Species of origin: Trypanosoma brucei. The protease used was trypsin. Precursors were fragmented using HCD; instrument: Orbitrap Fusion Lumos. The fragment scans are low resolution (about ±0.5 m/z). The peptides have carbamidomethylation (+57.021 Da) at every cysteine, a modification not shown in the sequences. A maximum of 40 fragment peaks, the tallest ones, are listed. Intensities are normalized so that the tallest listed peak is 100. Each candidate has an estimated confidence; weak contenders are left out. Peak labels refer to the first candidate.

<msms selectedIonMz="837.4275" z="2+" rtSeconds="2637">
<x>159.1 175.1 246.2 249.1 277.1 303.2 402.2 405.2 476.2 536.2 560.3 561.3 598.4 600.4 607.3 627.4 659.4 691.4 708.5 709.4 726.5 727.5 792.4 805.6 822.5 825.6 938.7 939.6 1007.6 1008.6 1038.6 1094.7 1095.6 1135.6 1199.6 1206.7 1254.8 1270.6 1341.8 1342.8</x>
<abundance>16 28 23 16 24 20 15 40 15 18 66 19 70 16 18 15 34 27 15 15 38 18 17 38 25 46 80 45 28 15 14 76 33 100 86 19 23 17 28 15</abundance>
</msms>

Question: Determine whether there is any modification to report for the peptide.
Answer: The answer is no.

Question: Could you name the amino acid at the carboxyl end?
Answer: Arginine, i.e. R.

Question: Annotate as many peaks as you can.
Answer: y_1+ = 175.1; y_3+ = 303.2; b_4-H2O+ or y_4+ = 402.2; y_6+ = 598.4; y_7-H2O+ = 708.5; y_7+ = 726.5; y_7+ isotope = 727.5; y_8+ = 825.6; y_9+ = 938.7; y_9+ isotope = 939.6; y_11+ = 1094.7; y_11+ isotope = 1095.6; y_12+ = 1254.8; y_13+ = 1341.8; y_13+ isotope = 1342.8

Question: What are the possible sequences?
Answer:
  TACSCGVLVQPVVAGR (very strong, 99%)

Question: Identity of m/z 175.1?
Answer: The peak at m/z 175.1 comes from y_1+, that is, the last residue (R), charge 1+.

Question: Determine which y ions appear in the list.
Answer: y1, y3, y6, y7, y8, y9, y11, y12 and y13.

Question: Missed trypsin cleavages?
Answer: No.